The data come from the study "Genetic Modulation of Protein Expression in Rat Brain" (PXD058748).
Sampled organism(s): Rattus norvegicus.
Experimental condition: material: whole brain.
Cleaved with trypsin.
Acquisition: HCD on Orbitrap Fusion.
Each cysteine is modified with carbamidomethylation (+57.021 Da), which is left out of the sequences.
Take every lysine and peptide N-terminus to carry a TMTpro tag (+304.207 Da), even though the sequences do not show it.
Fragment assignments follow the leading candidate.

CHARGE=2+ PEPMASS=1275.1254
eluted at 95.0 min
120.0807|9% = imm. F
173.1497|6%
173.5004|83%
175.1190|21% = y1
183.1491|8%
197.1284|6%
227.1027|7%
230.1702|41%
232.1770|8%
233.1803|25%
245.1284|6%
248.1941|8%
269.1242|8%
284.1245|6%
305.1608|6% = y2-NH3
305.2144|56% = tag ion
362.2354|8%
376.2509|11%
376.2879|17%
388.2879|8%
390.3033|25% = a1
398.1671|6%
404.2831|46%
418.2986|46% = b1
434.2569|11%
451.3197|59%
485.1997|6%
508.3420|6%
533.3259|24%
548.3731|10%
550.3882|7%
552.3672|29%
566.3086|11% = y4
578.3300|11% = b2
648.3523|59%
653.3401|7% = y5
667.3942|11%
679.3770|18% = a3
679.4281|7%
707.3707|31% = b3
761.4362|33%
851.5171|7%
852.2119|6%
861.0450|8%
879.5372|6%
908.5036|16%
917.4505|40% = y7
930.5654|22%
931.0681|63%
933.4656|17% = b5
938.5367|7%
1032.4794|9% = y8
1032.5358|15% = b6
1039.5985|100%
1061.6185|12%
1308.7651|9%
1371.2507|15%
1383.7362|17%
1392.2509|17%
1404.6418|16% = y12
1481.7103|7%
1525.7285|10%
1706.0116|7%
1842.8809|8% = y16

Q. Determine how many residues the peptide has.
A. The peptide has 19 residues.

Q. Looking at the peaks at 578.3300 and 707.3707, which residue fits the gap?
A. The interval measures 129.0407 and matches glutamate (E), residue mass 129.0426.

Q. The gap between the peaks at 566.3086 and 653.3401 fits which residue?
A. The peaks are 87.0315 apart, matching serine (S) with residue mass 87.0320.

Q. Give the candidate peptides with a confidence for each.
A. LCEPEVLGSVEDTYSPFFR
Match confidence: confident, 99%
Close rivals: none

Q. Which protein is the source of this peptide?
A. Zinc finger CCCH domain-containing protein 14 (Zc3h14, Q7TMD5), residues 260 to 278.

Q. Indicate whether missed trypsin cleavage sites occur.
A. None.

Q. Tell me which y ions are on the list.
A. y1, y4, y5, y7, y8, y12 and y16.

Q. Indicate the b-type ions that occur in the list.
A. b1, b2, b3, b5 and b6.